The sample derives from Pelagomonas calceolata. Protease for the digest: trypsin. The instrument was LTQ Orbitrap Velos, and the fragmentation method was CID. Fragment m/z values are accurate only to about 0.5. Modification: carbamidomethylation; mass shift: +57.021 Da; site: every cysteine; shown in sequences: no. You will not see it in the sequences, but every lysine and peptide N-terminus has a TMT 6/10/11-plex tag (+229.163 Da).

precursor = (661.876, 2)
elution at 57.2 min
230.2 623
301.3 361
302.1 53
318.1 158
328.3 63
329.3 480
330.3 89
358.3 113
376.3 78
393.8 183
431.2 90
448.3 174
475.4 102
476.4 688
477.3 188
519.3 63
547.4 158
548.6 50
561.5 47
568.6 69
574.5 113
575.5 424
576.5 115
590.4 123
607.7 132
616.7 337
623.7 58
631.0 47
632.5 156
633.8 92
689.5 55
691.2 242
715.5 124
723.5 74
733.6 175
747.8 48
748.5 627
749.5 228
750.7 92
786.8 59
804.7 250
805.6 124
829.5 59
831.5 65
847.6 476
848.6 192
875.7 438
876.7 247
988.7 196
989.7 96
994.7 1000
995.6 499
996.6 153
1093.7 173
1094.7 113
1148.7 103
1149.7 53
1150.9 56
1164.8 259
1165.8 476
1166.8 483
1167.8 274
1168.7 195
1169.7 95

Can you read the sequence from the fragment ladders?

The 2+ precursor ion, m/z 661.876, has neutral mass 1321.737 Da.

Stepping through the y ions from the C-terminus, beginning from water plus a proton (19.018):
y? 448.3: +429.3 = an open gap
y? 519.3: +71.0 = A
y? 590.4: +71.1 = A
y? 748.5: +158.1 = a gap, perhaps A + S, or G + T
y? 847.6: +99.1 = V
y? 994.7: +147.1 = F
What is left from the last y ion to MH+: 328.0 = V with the terminal +229.16

From the N-terminus, the b series, with one proton (1.007) as its origin:
b1 329.3: +328.3 = V with the terminal +229.16
b2 476.4: +147.1 = F
b3 575.5: +99.1 = V
b4 632.5: +57.0 = G
b5 733.6: +101.1 = T
b6 804.7: +71.1 = A
b7 875.7: +71.0 = A
b8 988.7: +113.0 = L/I
b9 1148.7: +160.0 = C(+57.02)
How far from the last b ion to MH+ minus water? 156.0 = R

We match the spectrum to VFVGTAALCR, calculated mass 1321.738 Da. The mass differences alone cannot distinguish L from I.

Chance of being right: 99%
Fragment annotation:
448.3,y3+ +LCR
519.3,y4+ +A
590.4,y5+ +A
748.5,y7+ +GT
847.6,y8+ +V
994.7,y9+ +F
329.3,b1+ +V
476.4,b2+ +F
575.5,b3+ +V
632.5,b4+ +G
733.6,b5+ +T
804.7,b6+ +A
875.7,b7+ +A
988.7,b8+ +L
1148.7,b9+ +C
318.1,y2-NH3+
431.2,y3-NH3+
829.5,y8-H2O+
715.5,b5-H2O+
301.3,a1+
547.4,a3+
477.3,b2+ isotope
576.5,b3+ isotope
749.5,y7+ isotope
805.6,b6+ isotope
848.6,y8+ isotope
876.7,b7+ isotope
989.7,b8+ isotope
995.6,y9+ isotope
1149.7,b9+ isotope